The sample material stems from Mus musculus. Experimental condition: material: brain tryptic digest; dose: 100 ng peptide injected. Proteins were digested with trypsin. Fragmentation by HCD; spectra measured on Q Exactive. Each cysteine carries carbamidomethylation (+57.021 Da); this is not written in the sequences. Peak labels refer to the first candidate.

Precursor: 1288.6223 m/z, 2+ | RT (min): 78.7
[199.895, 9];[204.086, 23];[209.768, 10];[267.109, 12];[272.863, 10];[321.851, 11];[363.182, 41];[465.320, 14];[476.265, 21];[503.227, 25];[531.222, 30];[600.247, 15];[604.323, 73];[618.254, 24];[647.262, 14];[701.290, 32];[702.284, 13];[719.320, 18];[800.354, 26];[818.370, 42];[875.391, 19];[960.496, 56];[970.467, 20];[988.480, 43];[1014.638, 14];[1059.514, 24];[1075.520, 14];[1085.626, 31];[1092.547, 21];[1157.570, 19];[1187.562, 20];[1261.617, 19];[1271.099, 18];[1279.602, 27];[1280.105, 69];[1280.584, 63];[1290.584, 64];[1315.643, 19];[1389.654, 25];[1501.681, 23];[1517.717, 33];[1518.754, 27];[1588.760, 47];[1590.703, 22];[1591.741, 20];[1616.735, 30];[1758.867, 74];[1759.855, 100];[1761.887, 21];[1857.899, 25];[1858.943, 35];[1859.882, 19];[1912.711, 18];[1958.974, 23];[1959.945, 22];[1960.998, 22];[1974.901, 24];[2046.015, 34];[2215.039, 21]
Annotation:
m/z 267.109: internal EH
m/z 363.182: y3
m/z 476.265: y4
m/z 503.227: a4
m/z 531.222: b4
m/z 600.247: b5-H2O
m/z 604.323: y5
m/z 618.254: b5
m/z 701.290: b6-H2O
m/z 800.354: b7-H2O
m/z 818.370: b7
m/z 875.391: b8
m/z 960.496: y8
m/z 970.467: b9-H2O
m/z 988.480: b9
m/z 1059.514: b10
m/z 1075.520: y9
m/z 1187.562: b11
m/z 1261.617: y10
m/z 1279.602: precursor-H2O^2+
m/z 1280.105: precursor-NH3^2+
m/z 1315.643: b12
m/z 1389.654: y11
m/z 1517.717: y12
m/z 1588.760: y13
m/z 1616.735: b14
m/z 1758.867: y15
m/z 1759.855: y15 13C
m/z 1857.899: b16
m/z 1958.974: y17
m/z 2046.015: y18
Possible identities:
1. YTEHSTVGLAQQWDQLDQLGMR: firm, 99%
Theoretical neutral mass: 2575.2125 Da
Precursor mass error: +6.8 ppm
Explained intensity: 63%
Bonds covered: 14 of 21
From protein: Spectrin alpha chain, non-erythrocytic 1 (Sptan1, P16546)
Residues: 2282-2303
Protein's organism: Mus musculus